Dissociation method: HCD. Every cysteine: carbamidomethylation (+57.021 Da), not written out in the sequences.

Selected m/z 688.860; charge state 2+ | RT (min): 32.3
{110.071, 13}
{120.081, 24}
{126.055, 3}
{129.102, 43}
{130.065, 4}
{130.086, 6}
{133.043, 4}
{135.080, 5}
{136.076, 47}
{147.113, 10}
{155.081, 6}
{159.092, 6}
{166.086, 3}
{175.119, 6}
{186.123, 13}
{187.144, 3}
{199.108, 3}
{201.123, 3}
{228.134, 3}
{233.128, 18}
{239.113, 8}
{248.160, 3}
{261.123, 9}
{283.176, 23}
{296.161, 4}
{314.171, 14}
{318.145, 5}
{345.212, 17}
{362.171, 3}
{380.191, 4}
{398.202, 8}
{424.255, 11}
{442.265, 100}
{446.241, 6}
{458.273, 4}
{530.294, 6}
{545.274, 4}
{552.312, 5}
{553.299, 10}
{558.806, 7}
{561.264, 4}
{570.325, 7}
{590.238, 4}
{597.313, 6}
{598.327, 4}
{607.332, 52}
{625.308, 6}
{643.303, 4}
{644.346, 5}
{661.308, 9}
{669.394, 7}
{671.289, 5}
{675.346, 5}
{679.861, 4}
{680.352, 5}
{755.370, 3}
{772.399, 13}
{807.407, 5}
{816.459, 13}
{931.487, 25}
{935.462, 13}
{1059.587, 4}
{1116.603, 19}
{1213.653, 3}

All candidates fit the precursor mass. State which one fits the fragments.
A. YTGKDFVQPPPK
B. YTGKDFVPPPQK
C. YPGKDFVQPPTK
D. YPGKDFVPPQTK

YPGKDFVQPPTK, labeled C. b and y ions that find a matching peak: 3 for A, 3 for B, 20 for C and 17 for D.

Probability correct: 90%
Annotated peaks: y4+ (442.265), y11++ (607.332), Y immonium (136.076), y1-H2O+ (129.102), y8+ (931.487), F immonium (120.081), internal PGK (283.176), y10+ (1116.603), a2+ (233.128), y3+ (345.212), b8+ (935.462), internal GK (186.123), y7+ (816.459), y4-H2O+ (424.255), y1+ (147.113), y5-NH3+ (553.299), b2+ (261.123), internal PGKD (398.202), y10++ (558.806), y5+ (570.325), y6+ (669.394), y9++ (530.294), internal PG (155.081), y1-NH3+ (130.086), b4+ (446.241), b7+ (807.407), y5-H2O+ (552.312), precursor-NH3++ (680.352), b3+ (318.145), internal PPT (296.161), y9+ (1059.587), internal PGKDF (545.274), precursor-H2O++ (679.861), b5+ (561.264), y11-H2O++ (598.327), internal PT (199.108), y11+ (1213.653), y2+ (248.160), internal VQ (228.134), internal DFV (362.171)